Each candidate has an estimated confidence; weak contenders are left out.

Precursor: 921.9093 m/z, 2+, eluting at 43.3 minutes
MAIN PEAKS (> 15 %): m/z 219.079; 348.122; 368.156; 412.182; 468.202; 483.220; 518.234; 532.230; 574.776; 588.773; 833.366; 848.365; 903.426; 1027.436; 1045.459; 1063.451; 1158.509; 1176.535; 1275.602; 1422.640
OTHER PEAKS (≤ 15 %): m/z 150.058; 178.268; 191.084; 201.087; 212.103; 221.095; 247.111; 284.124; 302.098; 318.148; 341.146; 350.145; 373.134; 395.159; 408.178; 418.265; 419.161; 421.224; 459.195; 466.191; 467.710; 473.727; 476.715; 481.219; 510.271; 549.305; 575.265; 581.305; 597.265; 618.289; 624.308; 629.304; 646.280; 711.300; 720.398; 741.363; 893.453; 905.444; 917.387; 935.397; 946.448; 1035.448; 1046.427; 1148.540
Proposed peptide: TEHTQNHSQIVM[Oxidation]AEAM
Est. probability: 95%
Precursor error: +0.2 ppm | Matched intensity: 49% | Bonds covered: 11 of 15 | Observed mass: 1841.804 Da
Fragment ions: 150.058 (y1), 221.095 (y2), 368.156 (b3), 597.265 (b5), 711.300 (b6), 848.365 (b7), 935.397 (b8), 468.202 (b8^2), 1063.451 (b9), 532.230 (b9^2), 1176.535 (b10), 588.773 (b10^2), 1275.602 (b11), 1422.640 (b12), 350.145 (b3-H2O), 917.387 (b8-H2O), 459.195 (b8-H2O^2), 1046.427 (b9-NH3), 629.304 (b11-H2O^2), 1148.540 (a10), 191.084 (int. M[Oxidation]A-CO), 201.087 (int. AE), 219.079 (int. M[Oxidation]A), 247.111 (int. VM[Oxidation]), 318.148 (int. VM[Oxidation]A), 348.122 (int. M[Oxidation]AE), 419.161 (int. M[Oxidation]AEA)

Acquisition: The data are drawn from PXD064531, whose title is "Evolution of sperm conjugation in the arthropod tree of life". Experimental condition: organism: Cuerna striata; material: spermatostyles (pooled from several males); extract: SDS-PAGE gel slice, in-gel tryptic digest; fraction: gel slice 2. The protein sample was treated with trypsin for digestion. The measurements were made on Orbitrap Fusion Lumos.